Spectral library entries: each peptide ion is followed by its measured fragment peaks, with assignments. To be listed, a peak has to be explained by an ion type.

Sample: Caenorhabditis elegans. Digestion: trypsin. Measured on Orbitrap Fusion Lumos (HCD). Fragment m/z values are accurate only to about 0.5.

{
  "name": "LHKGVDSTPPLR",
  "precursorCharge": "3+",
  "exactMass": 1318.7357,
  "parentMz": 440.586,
  "peaks": {"241.77": [50, "y4++"], "251.12": [16, "b2"], "385.33": [42, "y3"], "386.22": [7, "y3 iso1"], "436.37": [5, "b4"], "462.47": [8, "y9-H2O++"], "465.47": [10, "y4-NH3"], "471.44": [11, "y9++"], "482.38": [100, "y4"], "483.37": [18, "y4 iso1"], "535.37": [15, "b5 or y10++"], "583.37": [4, "y5"], "650.50": [5, "b6"], "670.43": [7, "y6"]}
}
Confidence: 99%